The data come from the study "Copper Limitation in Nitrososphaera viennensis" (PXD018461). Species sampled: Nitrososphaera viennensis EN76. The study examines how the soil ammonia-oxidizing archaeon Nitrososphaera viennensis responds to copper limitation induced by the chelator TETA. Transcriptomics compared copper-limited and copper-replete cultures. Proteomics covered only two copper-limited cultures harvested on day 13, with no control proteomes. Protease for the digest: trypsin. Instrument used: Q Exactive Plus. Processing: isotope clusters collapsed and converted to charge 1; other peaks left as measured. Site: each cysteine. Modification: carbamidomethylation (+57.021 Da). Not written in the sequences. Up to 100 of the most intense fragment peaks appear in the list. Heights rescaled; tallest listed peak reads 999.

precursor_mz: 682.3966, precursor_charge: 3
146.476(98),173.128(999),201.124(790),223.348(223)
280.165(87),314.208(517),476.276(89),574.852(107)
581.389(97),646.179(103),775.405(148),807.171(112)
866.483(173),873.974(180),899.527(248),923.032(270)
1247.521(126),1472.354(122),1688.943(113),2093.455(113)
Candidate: TVLAYLDRTIPQVVSTLR, 60%; else another sequence or form, 40%
Labelled peaks:
| m/z | ion |
|---|---|
| 173.128 | a2 |
| 201.124 | b2 |
| 314.208 | b3 |
| 476.276 | y4 |
| 866.483 | y15++ |
| 899.527 | y8 |
| 923.032 | y16++ |